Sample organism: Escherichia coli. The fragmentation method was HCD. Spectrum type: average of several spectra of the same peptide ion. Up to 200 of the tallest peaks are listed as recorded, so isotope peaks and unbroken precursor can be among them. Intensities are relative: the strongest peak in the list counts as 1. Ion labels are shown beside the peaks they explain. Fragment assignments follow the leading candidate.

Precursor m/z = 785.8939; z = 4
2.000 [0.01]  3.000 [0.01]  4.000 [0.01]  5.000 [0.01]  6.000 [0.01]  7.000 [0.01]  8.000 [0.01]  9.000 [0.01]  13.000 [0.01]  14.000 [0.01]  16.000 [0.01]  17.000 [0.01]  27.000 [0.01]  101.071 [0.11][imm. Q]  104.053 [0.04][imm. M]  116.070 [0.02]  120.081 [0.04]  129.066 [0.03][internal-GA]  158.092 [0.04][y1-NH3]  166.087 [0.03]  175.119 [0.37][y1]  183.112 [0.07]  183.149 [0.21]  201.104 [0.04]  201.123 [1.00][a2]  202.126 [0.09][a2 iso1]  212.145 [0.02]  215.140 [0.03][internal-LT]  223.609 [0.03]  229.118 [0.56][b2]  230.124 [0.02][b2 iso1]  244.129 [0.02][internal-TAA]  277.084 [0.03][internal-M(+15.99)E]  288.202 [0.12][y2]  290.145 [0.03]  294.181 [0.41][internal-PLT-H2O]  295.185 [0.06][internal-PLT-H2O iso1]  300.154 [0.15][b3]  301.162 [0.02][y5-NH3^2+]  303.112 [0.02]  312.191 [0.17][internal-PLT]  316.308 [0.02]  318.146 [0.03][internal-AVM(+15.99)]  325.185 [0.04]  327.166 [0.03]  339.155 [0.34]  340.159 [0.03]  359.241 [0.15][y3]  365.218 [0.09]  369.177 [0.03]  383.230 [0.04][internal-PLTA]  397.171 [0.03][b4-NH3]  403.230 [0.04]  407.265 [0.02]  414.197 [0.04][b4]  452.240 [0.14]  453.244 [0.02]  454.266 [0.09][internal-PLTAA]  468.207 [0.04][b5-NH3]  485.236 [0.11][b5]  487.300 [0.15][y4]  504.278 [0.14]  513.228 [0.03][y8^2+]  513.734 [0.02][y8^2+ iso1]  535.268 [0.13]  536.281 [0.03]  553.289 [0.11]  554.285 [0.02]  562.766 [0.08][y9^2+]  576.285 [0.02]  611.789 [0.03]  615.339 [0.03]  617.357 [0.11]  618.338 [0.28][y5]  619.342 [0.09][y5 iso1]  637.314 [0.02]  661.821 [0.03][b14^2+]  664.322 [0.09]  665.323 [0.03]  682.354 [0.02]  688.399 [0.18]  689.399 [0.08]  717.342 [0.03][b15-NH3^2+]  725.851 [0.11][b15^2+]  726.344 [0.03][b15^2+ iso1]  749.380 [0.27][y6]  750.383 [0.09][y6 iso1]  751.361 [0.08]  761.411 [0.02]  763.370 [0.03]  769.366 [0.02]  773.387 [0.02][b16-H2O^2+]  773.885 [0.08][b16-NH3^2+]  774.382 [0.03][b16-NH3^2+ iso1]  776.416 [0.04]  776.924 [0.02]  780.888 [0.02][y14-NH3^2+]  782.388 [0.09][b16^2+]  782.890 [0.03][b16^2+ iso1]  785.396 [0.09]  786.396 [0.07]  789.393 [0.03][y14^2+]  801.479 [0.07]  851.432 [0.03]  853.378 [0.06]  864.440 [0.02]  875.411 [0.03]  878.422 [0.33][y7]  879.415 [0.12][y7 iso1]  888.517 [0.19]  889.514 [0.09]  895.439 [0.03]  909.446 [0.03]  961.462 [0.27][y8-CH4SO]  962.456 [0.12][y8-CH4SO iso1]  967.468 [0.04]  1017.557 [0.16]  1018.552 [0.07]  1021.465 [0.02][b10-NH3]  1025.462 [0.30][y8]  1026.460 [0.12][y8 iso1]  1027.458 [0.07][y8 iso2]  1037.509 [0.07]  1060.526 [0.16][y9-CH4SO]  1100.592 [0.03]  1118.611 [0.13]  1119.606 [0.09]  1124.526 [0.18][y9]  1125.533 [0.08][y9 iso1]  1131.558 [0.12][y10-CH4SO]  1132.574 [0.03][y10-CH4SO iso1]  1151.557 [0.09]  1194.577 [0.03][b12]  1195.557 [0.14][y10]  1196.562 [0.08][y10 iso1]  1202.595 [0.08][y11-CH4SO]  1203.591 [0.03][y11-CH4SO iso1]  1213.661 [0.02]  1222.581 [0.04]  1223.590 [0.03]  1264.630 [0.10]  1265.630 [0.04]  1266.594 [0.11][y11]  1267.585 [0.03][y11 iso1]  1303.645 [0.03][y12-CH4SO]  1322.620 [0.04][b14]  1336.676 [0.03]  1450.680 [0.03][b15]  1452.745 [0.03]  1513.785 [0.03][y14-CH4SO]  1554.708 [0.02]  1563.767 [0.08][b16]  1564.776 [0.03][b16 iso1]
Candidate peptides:
1) DLANALDTSHGVGAQLPLTAAVM(+15.99)EMMQALR | 99%
PTMs: oxidation on M23; Molecular formula: C132H222N38O44S3; Monoisotopic mass: 3139.5464 Da; Matched intensity: 65%; Source protein: 2-hydroxy-3-oxopropionate reductase (garR, P0ABQ2)